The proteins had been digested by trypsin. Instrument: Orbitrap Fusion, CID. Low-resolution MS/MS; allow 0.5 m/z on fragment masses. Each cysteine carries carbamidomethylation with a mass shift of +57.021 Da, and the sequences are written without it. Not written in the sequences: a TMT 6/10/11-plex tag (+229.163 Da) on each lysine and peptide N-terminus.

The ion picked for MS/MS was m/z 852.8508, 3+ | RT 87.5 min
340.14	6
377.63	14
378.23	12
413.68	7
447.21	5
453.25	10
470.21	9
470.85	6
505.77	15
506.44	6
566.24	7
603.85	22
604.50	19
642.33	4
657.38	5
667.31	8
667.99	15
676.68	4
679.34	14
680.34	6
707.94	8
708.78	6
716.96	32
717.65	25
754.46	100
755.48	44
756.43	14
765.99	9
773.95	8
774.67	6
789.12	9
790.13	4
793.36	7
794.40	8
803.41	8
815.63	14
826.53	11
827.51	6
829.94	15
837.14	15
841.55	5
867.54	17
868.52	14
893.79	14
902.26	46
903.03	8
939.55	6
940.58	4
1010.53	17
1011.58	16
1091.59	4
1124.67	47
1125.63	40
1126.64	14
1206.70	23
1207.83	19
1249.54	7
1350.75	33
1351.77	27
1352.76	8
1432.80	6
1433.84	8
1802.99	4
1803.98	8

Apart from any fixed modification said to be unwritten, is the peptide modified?
No modifications to list.

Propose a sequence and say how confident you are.
1) APMILALANPEPEILPPLAK - near certain, 99%

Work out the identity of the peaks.
377.63 is y5(2+) | 413.68 is b6(2+) | 447.21 is y2 | 505.77 is b8(2+) | 603.85 is y9(2+) | 642.33 is b4 | 657.38 is y4 | 707.94 is y11-H2O(2+) | 716.96 is y11(2+) | 754.46 is y5 | 773.95 is y12(2+) | 789.12 is b13(2+) | 826.53 is b6 | 827.51 is b6 iso1 | 867.54 is y6 | 902.26 is b15(2+) | 939.55 is b7 | 940.58 is b7 iso1 | 1010.53 is b8 | 1124.67 is b9 | 1125.63 is b9 iso1 | 1206.70 is y9 | 1207.83 is y9 iso1 | 1350.75 is b11 | 1351.77 is b11 iso1 | 1432.80 is y11 | 1802.99 is b15